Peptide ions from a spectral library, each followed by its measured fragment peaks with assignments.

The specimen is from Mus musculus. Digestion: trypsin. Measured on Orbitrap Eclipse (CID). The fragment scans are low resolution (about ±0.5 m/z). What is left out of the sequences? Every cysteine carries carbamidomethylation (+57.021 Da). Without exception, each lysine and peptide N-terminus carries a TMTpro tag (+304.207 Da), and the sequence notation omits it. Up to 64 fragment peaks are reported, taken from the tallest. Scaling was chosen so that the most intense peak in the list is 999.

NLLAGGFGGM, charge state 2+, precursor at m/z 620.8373
264.13: 102 = y_3
411.22: 143 = y_4
415.66: 144
449.12: 73
450.31: 71
451.37: 127
468.05: 98
468.93: 95
475.17: 117
481.26: 97
489.40: 379
499.14: 63
508.57: 73
517.88: 576
518.48: 70
525.30: 428 = y_6
526.13: 67 = y_6 13C
527.28: 84
532.39: 170 = b_2
538.21: 79
546.31: 998
546.95: 89
547.45: 107
554.20: 77
555.18: 335
557.60: 80
562.21: 85
564.29: 69
565.41: 90
566.16: 77
567.21: 86
571.31: 100
576.18: 99
578.67: 77
583.63: 61
584.44: 168
585.39: 67
588.61: 65
596.28: 210 = y_7
596.90: 79
599.48: 105
602.94: 146
604.67: 70
605.30: 223
611.40: 79
611.96: 999 = parent-18(2+)
612.76: 107
645.39: 264 = b_3
670.75: 63
705.49: 142
706.33: 85
709.36: 73 = y_8
716.53: 675 = b_4
751.73: 68
773.44: 127 = b_5
774.29: 84
783.75: 69
809.26: 67
830.53: 357 = b_6
831.78: 80
977.52: 480 = b_7
978.24: 90
1034.52: 79 = b_8
1091.69: 117 = b_9
Confidence in the match: near certain